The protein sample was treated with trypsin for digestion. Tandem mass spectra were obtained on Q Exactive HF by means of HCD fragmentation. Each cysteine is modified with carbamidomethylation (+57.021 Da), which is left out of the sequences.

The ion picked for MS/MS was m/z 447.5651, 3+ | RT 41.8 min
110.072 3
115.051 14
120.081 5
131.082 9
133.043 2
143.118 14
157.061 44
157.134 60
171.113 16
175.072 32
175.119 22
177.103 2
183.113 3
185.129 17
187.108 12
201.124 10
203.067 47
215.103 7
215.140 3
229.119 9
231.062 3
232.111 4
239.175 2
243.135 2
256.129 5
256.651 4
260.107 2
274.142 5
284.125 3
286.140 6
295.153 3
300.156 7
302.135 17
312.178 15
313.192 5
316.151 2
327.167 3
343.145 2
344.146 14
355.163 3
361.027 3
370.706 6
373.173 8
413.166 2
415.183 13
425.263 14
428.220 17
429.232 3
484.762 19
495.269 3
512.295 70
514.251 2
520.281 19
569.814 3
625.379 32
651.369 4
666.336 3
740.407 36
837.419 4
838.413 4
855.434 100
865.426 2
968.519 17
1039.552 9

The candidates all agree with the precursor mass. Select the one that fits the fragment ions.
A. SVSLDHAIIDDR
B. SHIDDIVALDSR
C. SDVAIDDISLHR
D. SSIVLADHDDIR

C: SDVAIDDISLHR. How many b and y ions match? 3 for A, 1 for B, 19 for C and 2 for D.

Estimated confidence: 99%
Interpreted peaks: {"imm. H": 110.072, "VA-CO internal": 143.118, "AI-CO internal": 157.134, "VA internal": 171.113, "a2": 175.072, "y1": 175.119, "IS-H2O internal": 183.113, "AI internal": 185.129, "DV-CO internal": 187.108, "IS internal": 201.124, "b2": 203.067, "DV internal": 215.103, "ID internal": 229.119, "DD internal": 231.062, "y4++": 256.651, "a3": 274.142, "b3-H2O": 284.125, "DVA internal": 286.140, "y2-NH3": 295.153, "AID internal": 300.156, "b3": 302.135, "y2": 312.178, "y5++": 313.192, "DIS internal": 316.151, "IDD internal": 344.146, "b4-H2O": 355.163, "y6++": 370.706, "b4": 373.173, "AIDD internal": 415.183, "y3": 425.263, "y7++": 428.220, "DISL internal": 429.232, "y8++": 484.762, "y4-NH3": 495.269, "y4": 512.295, "y9++": 520.281, "y10++": 569.814, "y5": 625.379, "y6": 740.407, "y7-H2O": 837.419, "y7-NH3": 838.413, "y7": 855.434, "y8": 968.519, "y9": 1039.552}